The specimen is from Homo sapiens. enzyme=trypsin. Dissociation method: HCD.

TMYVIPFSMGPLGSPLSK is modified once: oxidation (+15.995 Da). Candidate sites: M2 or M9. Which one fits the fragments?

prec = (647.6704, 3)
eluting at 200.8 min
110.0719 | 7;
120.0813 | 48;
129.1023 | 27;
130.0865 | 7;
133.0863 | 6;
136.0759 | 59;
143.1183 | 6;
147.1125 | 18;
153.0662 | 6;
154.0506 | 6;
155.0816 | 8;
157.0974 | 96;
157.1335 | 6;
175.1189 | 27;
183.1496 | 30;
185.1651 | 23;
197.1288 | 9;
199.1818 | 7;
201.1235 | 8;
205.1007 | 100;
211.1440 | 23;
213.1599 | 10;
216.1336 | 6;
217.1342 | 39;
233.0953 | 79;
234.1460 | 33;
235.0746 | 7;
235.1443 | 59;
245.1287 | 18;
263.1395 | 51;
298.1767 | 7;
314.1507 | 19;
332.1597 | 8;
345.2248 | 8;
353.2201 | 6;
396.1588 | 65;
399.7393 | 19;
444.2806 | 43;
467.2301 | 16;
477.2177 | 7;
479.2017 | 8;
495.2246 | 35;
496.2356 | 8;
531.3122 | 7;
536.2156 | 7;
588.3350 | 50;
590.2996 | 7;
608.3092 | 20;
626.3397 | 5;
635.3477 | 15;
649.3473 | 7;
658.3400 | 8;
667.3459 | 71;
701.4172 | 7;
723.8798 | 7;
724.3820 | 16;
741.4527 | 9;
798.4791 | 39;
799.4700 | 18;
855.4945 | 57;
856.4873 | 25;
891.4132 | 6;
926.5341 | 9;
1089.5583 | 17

Compatible with b2 at 233.0953, b3 at 396.1588 and y13^2+ at 667.3459: M9. Not compatible: M2. M9 bears the modification, and the peptide is TMYVIPFSM(ox)GPLGSPLSK.

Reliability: 0.99
Labelled peaks: 120.0813 -> imm. F, 129.1023 -> y1-H2O, 130.0865 -> y1-NH3, 136.0759 -> imm. Y, 147.1125 -> y1, 155.0816 -> int GP, 183.1496 -> int IP-CO, 185.1651 -> int VI-CO, 201.1235 -> int LS, 205.1007 -> a2, 211.1440 -> int IP, 213.1599 -> int VI, 216.1336 -> y2-H2O, 217.1342 -> int PF-CO, 233.0953 -> b2, 234.1460 -> y2, 235.0746 -> int SM(ox), 235.1443 -> int YV-CO, 245.1287 -> int PF, 263.1395 -> int YV, 298.1767 -> int SPL, 314.1507 -> int PFS-H2O, 332.1597 -> int PFS, 396.1588 -> b3, 399.7393 -> y8^2+, 444.2806 -> y4, 467.2301 -> a4, 477.2177 -> b4-H2O, 495.2246 -> b4, 531.3122 -> y5, 536.2156 -> int PFSM(ox)G, 588.3350 -> y6, 590.2996 -> b5-H2O, 608.3092 -> b5, 635.3477 -> y13-CH4SO^2+, 658.3400 -> y13-H2O^2+, 667.3459 -> y13^2+, 701.4172 -> y7, 723.8798 -> y14^2+, 798.4791 -> y8, 855.4945 -> y9, 1089.5583 -> y11